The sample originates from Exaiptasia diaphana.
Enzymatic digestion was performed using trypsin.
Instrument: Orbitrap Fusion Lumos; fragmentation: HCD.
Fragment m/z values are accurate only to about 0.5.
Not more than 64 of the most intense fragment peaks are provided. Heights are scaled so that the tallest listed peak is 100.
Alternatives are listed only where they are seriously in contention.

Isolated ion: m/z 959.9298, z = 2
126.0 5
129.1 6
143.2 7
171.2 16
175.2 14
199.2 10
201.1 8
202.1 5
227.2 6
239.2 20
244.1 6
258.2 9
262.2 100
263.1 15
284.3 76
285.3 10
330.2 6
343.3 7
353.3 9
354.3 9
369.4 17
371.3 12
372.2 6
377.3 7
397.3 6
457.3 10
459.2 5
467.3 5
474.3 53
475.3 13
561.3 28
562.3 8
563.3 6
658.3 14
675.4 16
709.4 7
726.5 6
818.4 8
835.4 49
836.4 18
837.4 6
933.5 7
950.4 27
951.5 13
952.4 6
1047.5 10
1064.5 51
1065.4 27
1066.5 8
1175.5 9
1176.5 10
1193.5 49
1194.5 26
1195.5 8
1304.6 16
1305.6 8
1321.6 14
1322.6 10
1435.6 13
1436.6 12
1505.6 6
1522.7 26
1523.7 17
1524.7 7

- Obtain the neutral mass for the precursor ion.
  In daltons, 1917.845, from (m/z − 1.00728) × 2.

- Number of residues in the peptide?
  The peptide has 17 residues.

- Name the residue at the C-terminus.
  Arginine (R).

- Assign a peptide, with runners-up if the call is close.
  IGIISNQENDC[+57.0215]NSPDSR
How sure: 99%

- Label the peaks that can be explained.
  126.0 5 n/a
129.1 6 n/a
143.2 7 a2
171.2 16 b2
175.2 14 y1
199.2 10 n/a
201.1 8 n/a
202.1 5 n/a
227.2 6 n/a
239.2 20 n/a
244.1 6 y2-H2O
258.2 9 n/a
262.2 100 y2
263.1 15 n/a
284.3 76 b3
285.3 10 n/a
330.2 6 n/a
343.3 7 n/a
353.3 9 n/a
354.3 9 n/a
369.4 17 a4
371.3 12 n/a
372.2 6 n/a
377.3 7 y3
397.3 6 b4
457.3 10 y4-NH3
459.2 5 n/a
467.3 5 n/a
474.3 53 y4
475.3 13 y4 isotope
561.3 28 y5
562.3 8 y5 isotope
563.3 6 n/a
658.3 14 y6-NH3
675.4 16 y6
709.4 7 b7-NH3
726.5 6 b7
818.4 8 n/a
835.4 49 y7
836.4 18 y7 isotope
837.4 6 n/a
933.5 7 y8-NH3
950.4 27 y8
951.5 13 y8 isotope
952.4 6 n/a
1047.5 10 y9-NH3
1064.5 51 y9
1065.4 27 y9 isotope
1066.5 8 n/a
1175.5 9 y10-H2O
1176.5 10 y10-NH3
1193.5 49 y10
1194.5 26 y10 isotope
1195.5 8 n/a
1304.6 16 y11-NH3
1305.6 8 y11-NH3 isotope
1321.6 14 y11
1322.6 10 y11 isotope
1435.6 13 y12
1436.6 12 y12 isotope
1505.6 6 y13-NH3
1522.7 26 y13
1523.7 17 y13 isotope
1524.7 7 n/a

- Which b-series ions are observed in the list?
  b2, b3, b4 and b7.